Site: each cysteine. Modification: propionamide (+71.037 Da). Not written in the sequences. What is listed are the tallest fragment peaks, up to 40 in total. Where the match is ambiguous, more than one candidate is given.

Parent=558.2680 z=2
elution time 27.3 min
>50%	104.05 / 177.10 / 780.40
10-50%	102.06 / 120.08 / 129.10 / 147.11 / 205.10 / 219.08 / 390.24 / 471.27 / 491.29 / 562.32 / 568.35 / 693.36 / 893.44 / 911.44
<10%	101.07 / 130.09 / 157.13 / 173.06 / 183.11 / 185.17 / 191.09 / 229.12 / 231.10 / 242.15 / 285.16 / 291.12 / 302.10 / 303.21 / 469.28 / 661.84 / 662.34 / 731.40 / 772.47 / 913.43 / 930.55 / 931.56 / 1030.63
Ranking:
#1 GFMSMATSGVK [secure, 99%]
Mods: none
Precursor error: +5.7 ppm
Intensity explained: 74%
Protein match: Putrescine aminotransferase (SAMN02745219_02967, A0A1M6KTR8)
Position in protein: 452-462
Observed mass: 1114.521 Da
Order not shown by the fragments: G1-F2, G9-V10
Assignments:
y1: 147.11
y3: 303.21
y4: 390.24
y5: 491.29
y6: 562.32
y7: 693.36
y8: 780.40
y9: 911.44
b2: 205.10
y1-H2O: 129.10
y1-NH3: 130.09
a2: 177.10
int. MS-CO: 191.09
int. MS: 219.08
imm(M): 104.05
imm(F): 120.08

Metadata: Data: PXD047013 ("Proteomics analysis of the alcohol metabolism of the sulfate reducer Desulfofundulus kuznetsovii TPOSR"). Sample species: Desulfofundulus sp. TPOSR. The sample: strain: TPOSR (DSM 110707); genome: GCF_011393055.1; material: cells; treatment: lactate (20 mM) as electron donor; time: mid-exponential phase. The digest was prepared with trypsin. The instrument in this experiment was Orbitrap Exploris 480; ions were fragmented by HCD.